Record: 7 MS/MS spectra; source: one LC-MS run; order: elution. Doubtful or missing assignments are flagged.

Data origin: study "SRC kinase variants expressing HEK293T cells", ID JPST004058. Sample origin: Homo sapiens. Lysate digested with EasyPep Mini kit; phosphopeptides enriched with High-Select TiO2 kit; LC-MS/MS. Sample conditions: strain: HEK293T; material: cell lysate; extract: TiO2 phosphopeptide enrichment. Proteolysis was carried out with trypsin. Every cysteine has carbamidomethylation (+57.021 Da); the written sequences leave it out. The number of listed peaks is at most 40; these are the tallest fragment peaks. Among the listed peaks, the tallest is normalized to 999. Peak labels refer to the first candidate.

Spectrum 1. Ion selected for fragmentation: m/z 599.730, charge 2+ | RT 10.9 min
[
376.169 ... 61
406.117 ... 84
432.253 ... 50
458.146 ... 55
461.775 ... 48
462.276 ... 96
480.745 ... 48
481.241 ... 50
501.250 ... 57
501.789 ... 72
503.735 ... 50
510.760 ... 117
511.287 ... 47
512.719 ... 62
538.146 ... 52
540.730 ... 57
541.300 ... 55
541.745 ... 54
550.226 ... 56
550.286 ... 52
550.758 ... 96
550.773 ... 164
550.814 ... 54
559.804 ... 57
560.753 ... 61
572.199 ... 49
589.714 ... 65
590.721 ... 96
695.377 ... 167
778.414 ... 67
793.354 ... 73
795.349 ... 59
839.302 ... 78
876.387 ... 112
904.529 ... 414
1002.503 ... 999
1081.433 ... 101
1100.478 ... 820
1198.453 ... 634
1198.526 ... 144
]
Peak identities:
432.253  y4
793.354  y7 +PS[Phospho]P
406.117  b3 +S[Phospho]HT
511.287  y5-H2O
695.377  y7-H3PO4
876.387  y8-H2O
590.721  prec-H2O²⁺
1198.453  prec
Peptide: S[Phospho]HTPS[Phospho]PTSPK [25%]; or S[Phospho]HTPSPTS[Phospho]PK [10%]; or SHT[Phospho]PS[Phospho]PTSPK [10%]; or SHT[Phospho]PSPTS[Phospho]PK [5%]

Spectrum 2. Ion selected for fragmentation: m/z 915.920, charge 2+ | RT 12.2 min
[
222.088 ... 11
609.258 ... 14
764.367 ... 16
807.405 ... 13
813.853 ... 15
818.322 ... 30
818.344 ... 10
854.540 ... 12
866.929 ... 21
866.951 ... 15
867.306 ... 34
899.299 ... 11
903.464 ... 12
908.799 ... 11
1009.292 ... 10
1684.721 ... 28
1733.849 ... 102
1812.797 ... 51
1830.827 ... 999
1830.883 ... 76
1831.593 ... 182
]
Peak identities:
609.258  b4
1684.721  b14
866.929  prec-H3PO4²⁺
1830.827  prec
Peptide: RRS[Phospho]EVVESTTESQDK [20%]; or RRSEVVESTTES[Phospho]QDK [10%]; or RRSEVVES[Phospho]TTESQDK [10%]; or RRSEVVESTT[Phospho]ESQDK [5%]

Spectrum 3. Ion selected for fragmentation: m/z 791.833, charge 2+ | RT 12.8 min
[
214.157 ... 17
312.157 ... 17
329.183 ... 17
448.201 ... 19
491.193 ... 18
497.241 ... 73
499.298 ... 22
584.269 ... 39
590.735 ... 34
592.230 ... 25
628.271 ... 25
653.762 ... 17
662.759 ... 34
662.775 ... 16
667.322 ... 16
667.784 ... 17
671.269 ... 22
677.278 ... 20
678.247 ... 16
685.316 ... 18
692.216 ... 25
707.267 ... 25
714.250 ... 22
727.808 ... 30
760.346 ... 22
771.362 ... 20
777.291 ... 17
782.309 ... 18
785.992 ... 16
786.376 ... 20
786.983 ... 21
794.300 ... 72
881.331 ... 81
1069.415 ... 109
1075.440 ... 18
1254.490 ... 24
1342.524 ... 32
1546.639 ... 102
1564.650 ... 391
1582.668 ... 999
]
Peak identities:
491.193  y3 +TY[Phospho]K
707.267  y5 +DT
794.300  y6 +S
881.331  y7 +S
1069.415  y9 +ST
1254.490  y11 +GQ
671.269  y12²⁺ +S
727.808  y13²⁺ +L
329.183  b3 +QLS
662.759  y12-NH3²⁺
312.157  b3-NH3
497.241  b5-NH3
584.269  b6-NH3
685.316  b7-NH3
771.362  b8-H2O
214.157  a2
1582.668  prec
Peptide: QLSGQSTSSDTTY[Phospho]K [95%]
Monoisotopic mass: 1581.6560 Da
Matched intensity: 63%

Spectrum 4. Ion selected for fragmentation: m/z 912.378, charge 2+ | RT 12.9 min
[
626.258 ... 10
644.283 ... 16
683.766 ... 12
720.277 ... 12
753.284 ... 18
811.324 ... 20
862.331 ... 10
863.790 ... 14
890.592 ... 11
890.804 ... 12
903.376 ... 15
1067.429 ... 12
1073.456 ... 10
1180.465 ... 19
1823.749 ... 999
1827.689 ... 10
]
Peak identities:
720.277  y6
1180.465  y12
626.258  y13²⁺ +A
644.283  b7
811.324  y17-H2O²⁺
903.376  prec-H2O²⁺
1823.749  prec
Peptide: SPETGTAGGSSTAS[Phospho]YSAGR [20%]; or SPETGTAGGSSTASYS[Phospho]AGR [20%]; or SPETGTAGGSSTASY[Phospho]SAGR [15%]

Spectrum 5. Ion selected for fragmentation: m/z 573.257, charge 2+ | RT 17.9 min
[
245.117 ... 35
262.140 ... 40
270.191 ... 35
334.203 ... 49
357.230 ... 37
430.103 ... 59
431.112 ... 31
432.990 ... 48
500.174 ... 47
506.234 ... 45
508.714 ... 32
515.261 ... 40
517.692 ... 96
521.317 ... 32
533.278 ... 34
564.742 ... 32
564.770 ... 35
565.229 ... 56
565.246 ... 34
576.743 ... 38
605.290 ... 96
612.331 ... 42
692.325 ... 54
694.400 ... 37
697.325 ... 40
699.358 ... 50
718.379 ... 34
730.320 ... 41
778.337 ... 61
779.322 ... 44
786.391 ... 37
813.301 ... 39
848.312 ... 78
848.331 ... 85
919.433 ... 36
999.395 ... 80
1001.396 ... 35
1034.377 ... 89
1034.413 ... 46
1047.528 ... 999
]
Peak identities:
262.140  y2 +DK
270.191  b2 +RI
999.395  b8
245.117  y2-NH3
778.337  y7-H3PO4
612.331  b5-H3PO4
699.358  b6-H3PO4
779.322  b6-H2O
786.391  b7-H3PO4
564.742  prec-NH3²⁺
565.246  prec-NH3²⁺ M+1
Peptide: RIS[Phospho]ICSSDK [70%]; or RISICS[Phospho]SDK [20%]; or RISICSS[Phospho]DK [5%]

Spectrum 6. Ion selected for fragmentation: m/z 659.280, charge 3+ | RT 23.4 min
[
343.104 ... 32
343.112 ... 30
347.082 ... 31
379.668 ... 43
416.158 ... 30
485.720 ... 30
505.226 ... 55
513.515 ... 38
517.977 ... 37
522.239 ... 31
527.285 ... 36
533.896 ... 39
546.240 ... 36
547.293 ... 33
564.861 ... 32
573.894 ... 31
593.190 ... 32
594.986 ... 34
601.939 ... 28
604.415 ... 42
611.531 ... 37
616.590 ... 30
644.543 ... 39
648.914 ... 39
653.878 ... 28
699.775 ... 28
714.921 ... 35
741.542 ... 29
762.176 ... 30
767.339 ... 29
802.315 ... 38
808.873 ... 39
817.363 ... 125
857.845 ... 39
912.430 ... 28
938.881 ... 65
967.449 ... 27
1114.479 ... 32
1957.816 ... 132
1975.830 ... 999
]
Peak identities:
912.430  y7
522.239  y8²⁺ +M
817.363  y14²⁺
938.881  y15²⁺ +Y[Phospho]
343.104  b2 +VY[Phospho]
416.158  a3
1975.830  prec
Peptide: VY[Phospho]TSTSDVMTHENFHK [90%]
Monoisotopic mass: 1974.8183 Da
Matched intensity: 51%

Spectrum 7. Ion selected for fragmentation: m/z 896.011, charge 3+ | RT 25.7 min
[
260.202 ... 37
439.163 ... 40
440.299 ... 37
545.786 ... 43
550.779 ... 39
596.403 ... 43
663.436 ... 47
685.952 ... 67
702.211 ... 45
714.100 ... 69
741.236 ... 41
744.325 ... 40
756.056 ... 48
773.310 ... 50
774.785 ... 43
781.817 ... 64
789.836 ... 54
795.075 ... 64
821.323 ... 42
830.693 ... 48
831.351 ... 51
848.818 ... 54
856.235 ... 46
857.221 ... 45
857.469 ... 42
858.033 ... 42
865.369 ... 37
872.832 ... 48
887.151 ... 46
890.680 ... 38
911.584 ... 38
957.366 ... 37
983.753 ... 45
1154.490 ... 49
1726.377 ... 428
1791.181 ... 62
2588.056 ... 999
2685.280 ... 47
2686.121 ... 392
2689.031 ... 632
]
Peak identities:
260.202  y2 +LK
545.786  y9²⁺
957.366  b9
Peptide: [Gln->pyro-Glu]-QNGSNDSDRY[Phospho]S[Phospho]DNEEDSKIELK [30%]; or [Gln->pyro-Glu]-QNGSNDSDRY[Phospho]SDNEEDS[Phospho]KIELK [10%]; or [Gln->pyro-Glu]-QNGSNDSDRYS[Phospho]DNEEDS[Phospho]KIELK [10%]